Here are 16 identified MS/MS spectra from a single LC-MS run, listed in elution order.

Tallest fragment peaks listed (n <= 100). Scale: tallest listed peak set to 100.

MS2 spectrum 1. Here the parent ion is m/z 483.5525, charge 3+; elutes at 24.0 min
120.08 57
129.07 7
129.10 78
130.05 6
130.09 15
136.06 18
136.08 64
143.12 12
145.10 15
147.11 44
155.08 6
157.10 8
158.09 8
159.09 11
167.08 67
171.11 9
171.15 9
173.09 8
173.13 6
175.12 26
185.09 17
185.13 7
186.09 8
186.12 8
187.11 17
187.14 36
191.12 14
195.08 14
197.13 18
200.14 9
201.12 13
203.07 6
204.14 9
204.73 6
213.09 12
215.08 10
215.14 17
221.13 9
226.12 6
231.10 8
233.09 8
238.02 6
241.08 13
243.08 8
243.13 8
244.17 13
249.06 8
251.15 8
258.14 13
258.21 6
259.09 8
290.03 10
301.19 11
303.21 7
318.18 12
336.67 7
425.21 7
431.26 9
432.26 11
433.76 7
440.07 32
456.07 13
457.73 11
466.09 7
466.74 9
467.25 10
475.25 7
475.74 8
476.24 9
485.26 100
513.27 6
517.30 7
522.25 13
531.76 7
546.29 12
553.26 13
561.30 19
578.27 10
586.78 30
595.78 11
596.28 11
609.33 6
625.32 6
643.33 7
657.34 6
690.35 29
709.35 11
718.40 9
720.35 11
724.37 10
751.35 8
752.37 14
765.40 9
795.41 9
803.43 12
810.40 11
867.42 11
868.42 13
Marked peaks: 175.12 is y(1) +R | 303.21 is y(2) +K | 432.26 is y(3) +E | 561.30 is y(4) +E | 690.35 is y(5) +E | 803.43 is y(6) +L | 466.74 is y(7) 2+ +E | 595.78 is y(9) 2+ +EE | 259.09 is b(2) +EE | 158.09 is y(1)-NH3 | 336.67 is y(5)-H2O 2+ | 457.73 is y(7)-H2O 2+ | 522.25 is y(8)-H2O 2+ | 586.78 is y(9)-H2O 2+ | 241.08 is b(2)-H2O | 231.10 is a(2) | 467.25 is y(7) 2+ isotope | 596.28 is y(9) 2+ isotope
Proposed peptide: EEEEELEEEKR
Reliability: almost certain
Precursor mass error: +2.9 ppm
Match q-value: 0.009

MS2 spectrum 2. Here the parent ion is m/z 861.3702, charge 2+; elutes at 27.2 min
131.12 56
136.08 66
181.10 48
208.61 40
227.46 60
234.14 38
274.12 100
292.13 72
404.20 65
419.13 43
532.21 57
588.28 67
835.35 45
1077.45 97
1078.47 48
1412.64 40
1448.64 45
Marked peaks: 404.20 is y(3) +PC(cam)K | 588.28 is y(5) +PS | 835.35 is y(7) +C(cam)S | 1077.45 is y(9) +NQ | 274.12 is b(2) +IC(cam) | 532.21 is b(4) +EE | 419.13 is int. C(cam)EE
Proposed peptide: IC(cam)EEINQC(cam)SPSPC(cam)K
Reliability: highly likely
Precursor mass error: +2.3 ppm
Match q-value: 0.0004

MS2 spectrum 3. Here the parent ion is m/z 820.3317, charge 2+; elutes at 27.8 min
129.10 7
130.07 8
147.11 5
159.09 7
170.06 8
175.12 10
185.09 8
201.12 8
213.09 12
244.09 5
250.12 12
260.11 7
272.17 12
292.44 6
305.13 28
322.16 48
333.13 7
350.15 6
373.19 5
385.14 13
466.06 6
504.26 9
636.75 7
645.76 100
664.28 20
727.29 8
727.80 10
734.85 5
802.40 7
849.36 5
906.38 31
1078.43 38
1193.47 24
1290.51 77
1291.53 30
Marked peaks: 175.12 is y(1) +R | 504.26 is y(6) | 664.28 is y(7) +C(cam) | 849.36 is y(9) +GQ | 906.38 is y(10) +G | 1078.43 is y(12) +GD | 1193.47 is y(13) +D | 1290.51 is y(14) +P | 645.76 is y(14) 2+ | 727.29 is y(15) 2+ +Y | 350.15 is b(2) +WY | 373.19 is y(4)-NH3 | 636.75 is y(14)-H2O 2+ | 322.16 is a(2) | 185.09 is int. PD-CO | 213.09 is int. PD | 385.14 is int. PDGD | 159.09 is imm(W)
Proposed peptide: WYPDGDGGQC(cam)GGGASR
Reliability: almost certain
Precursor mass error: +0.4 ppm
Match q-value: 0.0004

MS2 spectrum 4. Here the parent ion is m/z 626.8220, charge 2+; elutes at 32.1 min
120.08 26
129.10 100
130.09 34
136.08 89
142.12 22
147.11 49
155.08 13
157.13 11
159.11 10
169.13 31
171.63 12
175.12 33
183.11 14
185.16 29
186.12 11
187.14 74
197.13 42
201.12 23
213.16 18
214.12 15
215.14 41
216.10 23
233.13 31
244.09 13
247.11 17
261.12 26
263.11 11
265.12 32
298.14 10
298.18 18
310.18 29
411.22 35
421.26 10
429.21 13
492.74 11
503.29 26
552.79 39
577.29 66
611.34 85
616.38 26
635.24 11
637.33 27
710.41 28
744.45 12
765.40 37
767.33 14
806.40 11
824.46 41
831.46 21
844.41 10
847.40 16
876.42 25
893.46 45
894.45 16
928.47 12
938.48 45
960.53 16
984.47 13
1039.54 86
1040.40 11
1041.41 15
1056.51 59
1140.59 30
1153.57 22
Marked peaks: 175.12 is y(1) +R | 421.26 is y(3) +VF | 637.33 is y(5) +SE | 765.40 is y(6) +Q | 893.46 is y(7) +Q | 1056.51 is y(8) +Y | 1153.57 is y(9) +P | 577.29 is y(9) 2+ | 197.13 is b(2) +VP | 876.42 is y(7)-NH3 | 169.13 is a(2) | 120.08 is imm(F) | 136.08 is imm(Y)
Proposed peptide: VPYQQSEVFR
Reliability: almost certain
Precursor mass error: +3.7 ppm
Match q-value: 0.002

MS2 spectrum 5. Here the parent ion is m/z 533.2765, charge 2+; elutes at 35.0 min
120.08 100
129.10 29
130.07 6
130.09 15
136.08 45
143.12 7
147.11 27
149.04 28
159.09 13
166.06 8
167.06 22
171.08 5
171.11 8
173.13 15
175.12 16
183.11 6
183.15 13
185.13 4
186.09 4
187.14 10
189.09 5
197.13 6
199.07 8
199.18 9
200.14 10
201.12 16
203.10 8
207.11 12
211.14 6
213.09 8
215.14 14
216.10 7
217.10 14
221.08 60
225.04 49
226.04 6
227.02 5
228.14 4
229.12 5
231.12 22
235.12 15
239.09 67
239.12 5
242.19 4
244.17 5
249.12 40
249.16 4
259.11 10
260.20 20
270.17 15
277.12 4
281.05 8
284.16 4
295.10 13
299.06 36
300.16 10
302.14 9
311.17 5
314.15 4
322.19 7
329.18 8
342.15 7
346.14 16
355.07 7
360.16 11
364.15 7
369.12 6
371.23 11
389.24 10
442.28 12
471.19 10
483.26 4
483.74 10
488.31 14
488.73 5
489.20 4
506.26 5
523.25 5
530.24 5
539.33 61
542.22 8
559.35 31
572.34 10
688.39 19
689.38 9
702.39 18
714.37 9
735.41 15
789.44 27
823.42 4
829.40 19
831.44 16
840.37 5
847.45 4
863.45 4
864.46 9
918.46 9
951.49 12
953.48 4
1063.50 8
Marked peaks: 147.11 is y(1) +K | 260.20 is y(2) +L | 389.24 is y(3) +E | 488.31 is y(4) +V | 559.35 is y(5) +A | 688.39 is y(6) +E | 789.44 is y(7) +T | 277.12 is b(2) +EF | 129.10 is y(1)-H2O | 130.09 is y(1)-NH3 | 242.19 is y(2)-H2O | 371.23 is y(3)-H2O | 259.11 is b(2)-H2O | 360.16 is b(3)-H2O | 489.20 is b(4)-H2O | 249.12 is a(2) | 300.16 is int. EAV | 302.14 is int. TEA | 120.08 is imm(F)
Proposed peptide: EFTEAVELK
Reliability: almost certain
Precursor mass error: -0.5 ppm
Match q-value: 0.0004

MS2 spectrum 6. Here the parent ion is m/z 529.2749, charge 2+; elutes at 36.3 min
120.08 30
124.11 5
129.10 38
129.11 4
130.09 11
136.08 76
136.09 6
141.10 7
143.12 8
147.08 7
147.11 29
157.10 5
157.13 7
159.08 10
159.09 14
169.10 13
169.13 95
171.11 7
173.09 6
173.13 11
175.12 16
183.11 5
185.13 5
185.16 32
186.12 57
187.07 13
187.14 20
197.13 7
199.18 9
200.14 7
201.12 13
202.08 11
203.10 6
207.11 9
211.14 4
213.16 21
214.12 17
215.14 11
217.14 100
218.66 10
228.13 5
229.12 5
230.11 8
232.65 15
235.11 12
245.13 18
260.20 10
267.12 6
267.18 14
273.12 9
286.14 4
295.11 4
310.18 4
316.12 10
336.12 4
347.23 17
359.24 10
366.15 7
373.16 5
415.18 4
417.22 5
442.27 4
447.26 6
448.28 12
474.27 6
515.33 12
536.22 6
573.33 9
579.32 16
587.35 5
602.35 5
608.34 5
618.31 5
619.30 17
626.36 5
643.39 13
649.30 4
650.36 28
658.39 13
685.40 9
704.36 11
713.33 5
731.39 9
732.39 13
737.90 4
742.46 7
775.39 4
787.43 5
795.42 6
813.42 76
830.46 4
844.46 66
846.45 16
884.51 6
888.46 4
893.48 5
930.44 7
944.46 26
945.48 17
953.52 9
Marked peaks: 147.11 is y(1) +K | 260.20 is y(2) +I | 347.23 is y(3) +S | 448.28 is y(4) +T | 579.32 is y(5) +M | 650.36 is y(6) +A | 813.42 is y(7) +Y | 944.46 is y(8) +M | 245.13 is b(2) +IM | 129.10 is y(1)-H2O | 130.09 is y(1)-NH3 | 795.42 is y(7)-H2O | 217.14 is a(2) | 366.15 is int. MYA | 136.08 is imm(Y)
Proposed peptide: IMYAMTSIK
Reliability: almost certain
Precursor mass error: +0.4 ppm
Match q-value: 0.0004

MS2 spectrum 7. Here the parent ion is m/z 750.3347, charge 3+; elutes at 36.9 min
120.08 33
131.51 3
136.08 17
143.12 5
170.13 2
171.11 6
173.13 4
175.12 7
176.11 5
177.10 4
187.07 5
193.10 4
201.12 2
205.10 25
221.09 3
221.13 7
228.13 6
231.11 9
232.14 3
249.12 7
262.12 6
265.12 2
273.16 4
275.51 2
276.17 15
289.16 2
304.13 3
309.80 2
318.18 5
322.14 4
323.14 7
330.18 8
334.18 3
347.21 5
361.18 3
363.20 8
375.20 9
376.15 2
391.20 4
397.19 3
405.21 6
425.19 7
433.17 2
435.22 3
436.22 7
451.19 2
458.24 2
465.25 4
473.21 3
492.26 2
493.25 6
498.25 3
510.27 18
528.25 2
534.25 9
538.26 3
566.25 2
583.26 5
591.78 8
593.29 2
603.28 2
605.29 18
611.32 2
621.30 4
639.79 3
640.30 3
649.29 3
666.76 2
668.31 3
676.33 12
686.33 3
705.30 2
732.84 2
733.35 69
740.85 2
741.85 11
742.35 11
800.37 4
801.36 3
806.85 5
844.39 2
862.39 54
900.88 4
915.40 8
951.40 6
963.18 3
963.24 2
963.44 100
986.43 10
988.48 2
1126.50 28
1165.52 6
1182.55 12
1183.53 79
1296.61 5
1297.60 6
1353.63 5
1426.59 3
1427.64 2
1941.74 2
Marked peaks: 175.12 is y(1) +R | 232.14 is y(2) +G | 361.18 is y(3) +E | 498.25 is y(4) +H | 686.33 is y(6) +ST | 800.37 is y(7) +N | 915.40 is y(8) +D | 986.43 is y(9) +A | 1182.55 is y(11) +PV | 591.78 is y(11) 2+ | 1297.60 is y(12) +D | 649.29 is y(12) 2+ | 806.85 is y(15) 2+ +GEE | 900.88 is y(17) 2+ +GM | 951.40 is y(18) 2+ +T | 249.12 is b(2) +FT | 668.31 is y(6)-H2O | 534.25 is y(10)-H2O 2+ | 1165.52 is y(11)-NH3 | 583.26 is y(11)-NH3 2+ | 705.30 is y(13)-NH3 2+ | 231.11 is b(2)-H2O | 330.18 is b(3)-H2O | 221.13 is a(2) | 120.08 is imm(F)
Proposed peptide: FTVTGMGEEDPVADNSTHEGR
Reliability: almost certain
Precursor mass error: +5.3 ppm
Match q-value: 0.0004

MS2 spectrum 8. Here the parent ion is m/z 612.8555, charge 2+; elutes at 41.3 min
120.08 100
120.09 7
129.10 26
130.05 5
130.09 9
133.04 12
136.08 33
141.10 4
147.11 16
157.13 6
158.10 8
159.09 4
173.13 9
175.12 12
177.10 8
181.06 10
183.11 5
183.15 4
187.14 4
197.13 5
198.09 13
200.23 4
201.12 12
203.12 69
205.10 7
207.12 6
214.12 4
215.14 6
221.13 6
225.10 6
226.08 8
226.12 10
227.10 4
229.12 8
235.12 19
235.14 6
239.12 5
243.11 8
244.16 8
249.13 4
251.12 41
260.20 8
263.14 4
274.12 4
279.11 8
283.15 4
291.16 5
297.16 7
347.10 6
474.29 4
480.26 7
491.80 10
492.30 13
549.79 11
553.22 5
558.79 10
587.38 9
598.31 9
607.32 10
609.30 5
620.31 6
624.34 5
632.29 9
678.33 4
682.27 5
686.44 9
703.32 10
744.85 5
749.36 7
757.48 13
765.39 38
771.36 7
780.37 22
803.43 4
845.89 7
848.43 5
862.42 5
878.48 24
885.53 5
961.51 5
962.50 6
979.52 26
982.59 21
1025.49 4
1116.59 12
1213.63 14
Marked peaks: 147.11 is y(1) +K | 260.20 is y(2) +L | 474.29 is y(4) +DV | 587.38 is y(5) +I | 686.44 is y(6) +V | 757.48 is y(7) +A | 885.53 is y(8) +Q | 982.59 is y(9) +P | 491.80 is y(9) 2+ | 243.11 is b(2) +QN | 129.10 is y(1)-H2O | 130.09 is y(1)-NH3 | 225.10 is b(2)-H2O | 226.08 is b(2)-NH3 | 620.31 is b(6)-H2O | 848.43 is b(8)-H2O | 492.30 is y(9) 2+ isotope
Proposed peptide: QNPQAVIDVLK
Reliability: highly likely
Precursor mass error: +7.4 ppm
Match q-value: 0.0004
Probable co-eluting peptide: FMADC(cam)PHTIGVEFGTR/3 at m/z 613.28, with 175.12 is y(1) | 279.11 is b(2) | 480.26 is y(4) | 609.30 is y(5) | 765.39 is y(7) | 878.48 is y(8) | 979.52 is y(9) | 1213.63 is y(11)

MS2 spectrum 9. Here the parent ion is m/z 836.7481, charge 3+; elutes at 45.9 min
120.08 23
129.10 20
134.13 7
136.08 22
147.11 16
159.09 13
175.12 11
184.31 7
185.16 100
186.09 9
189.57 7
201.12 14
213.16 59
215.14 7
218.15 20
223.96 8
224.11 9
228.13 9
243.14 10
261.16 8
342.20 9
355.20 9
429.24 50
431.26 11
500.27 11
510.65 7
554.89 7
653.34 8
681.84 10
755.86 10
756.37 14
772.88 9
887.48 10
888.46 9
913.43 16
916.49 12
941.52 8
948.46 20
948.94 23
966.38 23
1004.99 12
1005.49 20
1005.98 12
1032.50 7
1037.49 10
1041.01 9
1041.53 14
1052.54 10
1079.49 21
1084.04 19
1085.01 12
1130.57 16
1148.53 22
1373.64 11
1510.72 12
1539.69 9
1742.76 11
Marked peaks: 147.11 is y(1) +K | 218.15 is y(2) +A | 431.26 is y(4) +NV | 887.48 is y(8) | 1130.57 is y(11) +GAD | 1373.64 is y(13) +NE | 1510.72 is y(14) +H | 755.86 is y(14) 2+ | 948.46 is y(18) 2+ | 1004.99 is y(19) 2+ +I | 1084.04 is y(21) 2+ +SA | 1148.53 is y(22) 2+ +E | 213.16 is b(2) +VL | 342.20 is b(3) +E | 500.27 is b(5) +SA | 129.10 is y(1)-H2O | 201.12 is y(2)-NH3 | 185.16 is a(2) | 186.09 is int. AN | 215.14 is int. LE-CO | 228.13 is int. LN | 243.14 is int. LE | 1005.49 is y(19) 2+ isotope
Proposed peptide: VLESAIANAEHNEGADIDDLNVAK
Reliability: highly likely
Precursor mass error: +3.4 ppm
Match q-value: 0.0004

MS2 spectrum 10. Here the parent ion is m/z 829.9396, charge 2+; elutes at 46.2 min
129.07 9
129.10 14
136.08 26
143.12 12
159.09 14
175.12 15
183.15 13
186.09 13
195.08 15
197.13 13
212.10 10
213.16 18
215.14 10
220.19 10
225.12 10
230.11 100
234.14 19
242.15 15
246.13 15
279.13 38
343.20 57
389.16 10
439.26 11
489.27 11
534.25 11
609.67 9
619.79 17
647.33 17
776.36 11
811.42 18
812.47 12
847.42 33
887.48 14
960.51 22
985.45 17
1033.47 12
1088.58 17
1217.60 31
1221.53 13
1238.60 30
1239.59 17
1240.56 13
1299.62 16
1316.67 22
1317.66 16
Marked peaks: 234.14 is y(2) +SK | 647.33 is y(6) | 847.42 is y(8) +AE | 960.51 is y(9) +I | 1088.58 is y(10) +Q | 1217.60 is y(11) +E | 1316.67 is y(12) +V | 230.11 is b(2) +TQ | 343.20 is b(3) +L | 812.47 is b(7) | 129.10 is y(1)-H2O | 1299.62 is y(12)-NH3 | 212.10 is b(2)-H2O | 186.09 is int. NA | 213.16 is int. LV | 242.15 is int. QL
Proposed peptide: TQLVEQIAENADISK
Reliability: almost certain
Precursor mass error: +7.5 ppm
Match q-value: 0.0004

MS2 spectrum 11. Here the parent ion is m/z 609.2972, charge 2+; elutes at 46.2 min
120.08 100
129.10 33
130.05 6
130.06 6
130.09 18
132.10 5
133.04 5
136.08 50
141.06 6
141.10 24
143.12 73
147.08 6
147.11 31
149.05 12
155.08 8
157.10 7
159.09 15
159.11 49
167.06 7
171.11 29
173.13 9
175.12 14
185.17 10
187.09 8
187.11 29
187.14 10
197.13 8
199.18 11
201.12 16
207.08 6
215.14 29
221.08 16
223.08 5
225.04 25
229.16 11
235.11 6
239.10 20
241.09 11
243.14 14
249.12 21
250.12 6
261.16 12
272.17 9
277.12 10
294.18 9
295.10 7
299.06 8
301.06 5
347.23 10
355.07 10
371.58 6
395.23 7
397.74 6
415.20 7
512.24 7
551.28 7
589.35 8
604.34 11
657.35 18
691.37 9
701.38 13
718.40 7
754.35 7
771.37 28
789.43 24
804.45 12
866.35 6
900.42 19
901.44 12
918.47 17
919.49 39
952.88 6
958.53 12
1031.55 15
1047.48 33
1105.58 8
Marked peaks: 147.11 is y(1) +K | 294.18 is y(2) +F | 395.23 is y(3) +T | 771.37 is y(6) +NFD | 1047.48 is y(8) +FE | 171.11 is b(2) +AV | 129.10 is y(1)-H2O | 130.09 is y(1)-NH3 | 754.35 is y(6)-NH3 | 143.12 is a(2) | 120.08 is imm(F)
Proposed peptide: AVFENFDTFK
Reliability: almost certain
Precursor mass error: +2.8 ppm
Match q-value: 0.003

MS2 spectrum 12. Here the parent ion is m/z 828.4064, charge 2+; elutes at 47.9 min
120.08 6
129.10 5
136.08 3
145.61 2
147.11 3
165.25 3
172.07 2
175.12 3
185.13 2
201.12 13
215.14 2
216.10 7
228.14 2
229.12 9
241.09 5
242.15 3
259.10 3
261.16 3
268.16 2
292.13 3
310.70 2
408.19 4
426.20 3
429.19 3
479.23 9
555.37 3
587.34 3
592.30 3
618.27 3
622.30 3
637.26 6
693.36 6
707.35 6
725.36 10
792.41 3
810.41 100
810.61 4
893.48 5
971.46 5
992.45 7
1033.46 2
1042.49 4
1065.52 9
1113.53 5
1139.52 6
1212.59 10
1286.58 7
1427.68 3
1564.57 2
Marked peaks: 147.11 is y(1) +K | 408.19 is y(3) +C(cam)T | 479.23 is y(4) +A | 693.36 is y(6) +TI | 893.48 is y(8) +TV | 1065.52 is y(10) +GD | 1212.59 is y(11) +F | 1427.68 is y(13) +SQ | 229.12 is b(2) +DL | 129.10 is y(1)-H2O | 426.20 is b(4)-H2O | 201.12 is a(2) | 120.08 is imm(F)
Proposed peptide: DLSQFGDTVTIAC(cam)TK
Reliability: almost certain
Precursor mass error: +6.6 ppm
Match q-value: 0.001

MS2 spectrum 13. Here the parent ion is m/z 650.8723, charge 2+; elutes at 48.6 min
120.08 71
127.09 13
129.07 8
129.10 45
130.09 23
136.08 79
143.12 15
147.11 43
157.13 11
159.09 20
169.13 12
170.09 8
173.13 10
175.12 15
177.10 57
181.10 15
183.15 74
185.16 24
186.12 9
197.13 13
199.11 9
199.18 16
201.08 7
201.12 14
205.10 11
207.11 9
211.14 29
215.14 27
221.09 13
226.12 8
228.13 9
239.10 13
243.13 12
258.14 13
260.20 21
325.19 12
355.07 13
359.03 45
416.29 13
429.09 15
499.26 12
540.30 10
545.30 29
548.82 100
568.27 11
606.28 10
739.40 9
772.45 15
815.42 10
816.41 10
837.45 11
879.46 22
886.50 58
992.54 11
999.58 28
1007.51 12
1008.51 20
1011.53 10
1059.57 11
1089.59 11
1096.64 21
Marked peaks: 147.11 is y(1) +K | 260.20 is y(2) +L | 416.29 is y(4) +GV | 772.45 is y(7) +NEI | 886.50 is y(8) +N | 999.58 is y(9) +L | 1096.64 is y(10) +P | 548.82 is y(10) 2+ | 205.10 is b(2) +GF | 129.10 is y(1)-H2O | 130.09 is y(1)-NH3 | 540.30 is y(10)-NH3 2+ | 177.10 is a(2) | 325.19 is int. PLN | 120.08 is imm(F)
Proposed peptide: GFPLNNEIGVLK
Reliability: almost certain
Precursor mass error: +8.7 ppm
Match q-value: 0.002

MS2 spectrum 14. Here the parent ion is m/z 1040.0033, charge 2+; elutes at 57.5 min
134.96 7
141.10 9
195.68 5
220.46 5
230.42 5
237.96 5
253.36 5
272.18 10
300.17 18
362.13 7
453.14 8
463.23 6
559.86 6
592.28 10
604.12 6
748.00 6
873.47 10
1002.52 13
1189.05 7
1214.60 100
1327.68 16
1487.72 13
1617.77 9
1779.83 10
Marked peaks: 873.47 is y(8) | 1002.52 is y(9) +E | 1214.60 is y(11) +PD | 1327.68 is y(12) +I | 1487.72 is y(13) +C(cam) | 1779.83 is y(15) +YE | 300.17 is b(2) +IW | 463.23 is b(3) +Y | 592.28 is b(4) +E | 272.18 is a(2) | 453.14 is int. YEC(cam)
Proposed peptide: IWYEC(cam)IPDESNAVDVLR
Reliability: highly likely
Precursor mass error: +6.8 ppm
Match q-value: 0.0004

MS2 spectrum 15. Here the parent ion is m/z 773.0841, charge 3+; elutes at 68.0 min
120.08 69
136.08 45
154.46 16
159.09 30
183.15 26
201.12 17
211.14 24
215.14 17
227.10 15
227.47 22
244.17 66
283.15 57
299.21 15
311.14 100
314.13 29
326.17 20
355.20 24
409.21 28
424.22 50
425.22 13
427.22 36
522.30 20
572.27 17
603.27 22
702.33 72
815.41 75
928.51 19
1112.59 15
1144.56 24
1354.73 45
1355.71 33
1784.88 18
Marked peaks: 244.17 is y(2) +PK | 603.27 is y(5) +DDE | 702.33 is y(6) +V | 815.41 is y(7) +L | 928.51 is y(8) +L | 1144.56 is y(10) +DT | 1354.73 is y(12) +PL | 311.14 is b(2) +YF | 424.22 is b(3) +I | 355.20 is y(3)-H2O | 283.15 is a(2) | 183.15 is int. LP-CO | 201.12 is int. SL | 211.14 is int. LP | 215.14 is int. TL | 227.10 is int. PE | 314.13 is int. PES | 326.17 is int. PLD | 427.22 is int. LPES | 120.08 is imm(F) | 136.08 is imm(Y)
Proposed peptide: YFILPESLPLDTLLVDDEPK
Reliability: highly likely
Precursor mass error: +7.1 ppm
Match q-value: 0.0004

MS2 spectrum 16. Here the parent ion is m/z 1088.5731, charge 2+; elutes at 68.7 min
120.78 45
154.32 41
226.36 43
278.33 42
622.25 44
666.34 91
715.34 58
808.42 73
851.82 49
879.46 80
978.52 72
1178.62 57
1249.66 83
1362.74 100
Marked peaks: 666.34 is y(6) | 808.42 is y(8) +AA | 879.46 is y(9) +A | 978.52 is y(10) +V | 1178.62 is y(12) +EA | 1249.66 is y(13) +A | 1362.74 is y(14) +I | 715.34 is b(7)
Proposed peptide: SNAEALEVIAEAVAAAGYELGK
Reliability: highly likely
Precursor mass error: +11.8 ppm
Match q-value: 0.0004

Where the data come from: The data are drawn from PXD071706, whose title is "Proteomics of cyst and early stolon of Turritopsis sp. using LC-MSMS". Proteomic comparison of mechanical injury-induced cysts and early stolons of the immortal jellyfish Turritopsis sp., focusing on extracellular signal sensing and translation initiation. Three biological replicates of each stage were analysed label-free. Recorded for this sample: organism: Turritopsis sp; material: early stolon; treatment: mechanical injury. Digestion enzyme: trypsin. Tandem mass spectra were obtained on LTQ Orbitrap by means of HCD fragmentation.